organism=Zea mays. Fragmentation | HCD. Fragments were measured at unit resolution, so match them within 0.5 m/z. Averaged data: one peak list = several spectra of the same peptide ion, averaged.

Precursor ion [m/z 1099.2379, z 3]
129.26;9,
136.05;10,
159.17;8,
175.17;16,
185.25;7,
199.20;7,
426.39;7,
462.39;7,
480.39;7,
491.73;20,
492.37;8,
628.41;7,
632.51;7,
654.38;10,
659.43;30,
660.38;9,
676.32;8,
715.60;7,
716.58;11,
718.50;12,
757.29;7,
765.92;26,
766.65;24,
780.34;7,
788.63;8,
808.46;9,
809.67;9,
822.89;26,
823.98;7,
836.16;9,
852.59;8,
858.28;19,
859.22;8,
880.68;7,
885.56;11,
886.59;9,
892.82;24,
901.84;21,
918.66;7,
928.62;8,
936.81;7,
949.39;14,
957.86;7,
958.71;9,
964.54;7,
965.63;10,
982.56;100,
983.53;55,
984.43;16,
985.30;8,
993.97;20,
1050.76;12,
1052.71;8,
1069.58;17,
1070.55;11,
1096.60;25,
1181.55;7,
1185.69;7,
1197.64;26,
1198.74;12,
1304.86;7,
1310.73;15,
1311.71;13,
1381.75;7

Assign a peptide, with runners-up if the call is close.
LLRPM[Oxidation]PEESPPPAVLASLALTNPPEPSGQDR
Match probability: 99%

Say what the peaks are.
{"175.17": "y1", "659.43": "y6", "788.63": "y7", "885.56": "y8", "1096.60": "y10", "1197.64": "y11", "1310.73": "y12", "1381.75": "y13", "480.39": "b4", "1069.58": "b9", "632.51": "b11^2+", "716.58": "b13^2+", "765.92": "b14^2+", "822.89": "b15^2+", "858.28": "b16^2+", "901.84": "b17^2+", "993.97": "b19^2+", "462.39": "b4-18", "199.20": "a2", "491.73": "y9^2+ or b8^2+", "965.63": "b8-17 or y9-17", "982.56": "y9 or b8", "660.38": "y6 13C", "1070.55": "b9 13C", "1198.74": "y11 13C", "1311.71": "y12 13C"}

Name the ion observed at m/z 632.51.
m/z 632.51 is identified as b11^2+, representing the first 11 residues (LLRPMPEESPP), charge 2+.